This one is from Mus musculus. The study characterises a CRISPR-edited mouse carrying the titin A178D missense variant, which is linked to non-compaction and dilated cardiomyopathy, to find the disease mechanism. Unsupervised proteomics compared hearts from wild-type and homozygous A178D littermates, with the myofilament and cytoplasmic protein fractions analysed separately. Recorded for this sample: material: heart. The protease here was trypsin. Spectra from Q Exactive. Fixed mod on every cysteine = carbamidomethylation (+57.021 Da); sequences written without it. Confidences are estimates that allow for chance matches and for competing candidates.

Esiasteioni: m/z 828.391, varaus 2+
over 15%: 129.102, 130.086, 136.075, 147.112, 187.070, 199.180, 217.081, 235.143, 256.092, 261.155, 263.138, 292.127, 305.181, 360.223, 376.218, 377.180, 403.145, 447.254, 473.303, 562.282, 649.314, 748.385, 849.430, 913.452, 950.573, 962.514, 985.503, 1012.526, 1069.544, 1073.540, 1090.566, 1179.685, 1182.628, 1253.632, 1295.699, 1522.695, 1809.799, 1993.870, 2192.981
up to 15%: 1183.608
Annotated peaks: y1 +K at 147.112, y3 +GT at 305.181, y4 +A at 376.218, y5 +A at 447.254, y6 +N[+0.9840] at 562.282, y7 +S at 649.314, y8 +V at 748.385, y9 +T at 849.430, y10 +L at 962.514, y11 +Q at 1090.566, y12 +Y at 1253.632, b2 +DT at 217.081, b4 +GE at 403.145, y1-H2O at 129.102, y1-NH3 at 130.086, y11-NH3 at 1073.540, b3-H2O at 256.092, internal-GE at 187.070, internal-YQ at 292.127, imm Y at 136.075
Putative peptide: DTGEYQLTVSN[+0.9840]AAGTK
Confidence in the match: near certain
Molecular formula: C69H110N18O29 | Calculated mass: 1654.7686 Da | Intensity explained: 62% | Bonds covered: 12 of 15 | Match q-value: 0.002 | Protein's organism: Mus musculus | Stretches of unproven order: D1-T2, G3-E4, G14-T15